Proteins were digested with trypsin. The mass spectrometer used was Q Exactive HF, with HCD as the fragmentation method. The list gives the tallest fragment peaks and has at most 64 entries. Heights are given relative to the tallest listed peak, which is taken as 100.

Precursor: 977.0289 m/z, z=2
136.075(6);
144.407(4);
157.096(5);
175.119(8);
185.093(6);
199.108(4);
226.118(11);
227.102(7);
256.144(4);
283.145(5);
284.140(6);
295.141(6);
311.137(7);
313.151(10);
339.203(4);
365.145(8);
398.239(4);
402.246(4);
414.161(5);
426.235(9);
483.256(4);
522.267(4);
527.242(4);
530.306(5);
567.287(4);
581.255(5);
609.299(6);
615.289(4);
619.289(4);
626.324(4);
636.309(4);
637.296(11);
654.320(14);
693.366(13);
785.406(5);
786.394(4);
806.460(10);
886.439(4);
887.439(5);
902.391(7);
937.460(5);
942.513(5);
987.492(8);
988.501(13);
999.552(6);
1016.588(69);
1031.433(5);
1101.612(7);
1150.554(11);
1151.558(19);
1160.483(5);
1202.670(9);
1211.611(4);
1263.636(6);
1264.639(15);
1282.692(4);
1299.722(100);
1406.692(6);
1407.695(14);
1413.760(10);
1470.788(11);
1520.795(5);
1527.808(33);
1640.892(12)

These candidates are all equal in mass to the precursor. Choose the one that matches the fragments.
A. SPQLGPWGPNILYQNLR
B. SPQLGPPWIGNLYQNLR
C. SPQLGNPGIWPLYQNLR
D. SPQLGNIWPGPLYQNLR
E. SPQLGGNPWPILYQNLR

E - SPQLGGNPWPILYQNLR. Matched ions (b and y): 12 for A, 12 for B, 13 for C, 12 for D and 18 for E.

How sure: 0.90
Marked peaks: y_1 = 175.119, y_3 = 402.246, y_4 = 530.306, y_5 = 693.366, y_6 = 806.460, y_8 = 1016.588, y_9 = 1202.670, y_10 = 1299.722, y_11 = 1413.760, y_12 = 1470.788, y_13 = 1527.808, y_14 = 1640.892, b_2 = 185.093, b_3 = 313.151, b_4 = 426.235, b_5 = 483.256, b_7 = 654.320, b_9 = 937.460, y_10-NH3 = 1282.692, b_3-H2O = 295.141, b_6-H2O = 522.267, b_7-H2O = 636.309, b_7-NH3 = 637.296, a_2 = 157.096, a_4 = 398.239, a_7 = 626.324, PQ internal = 226.118, PW-CO internal = 256.144, PW internal = 284.140, PQL internal = 339.203, PQLGGN internal = 567.287, imm. Y = 136.075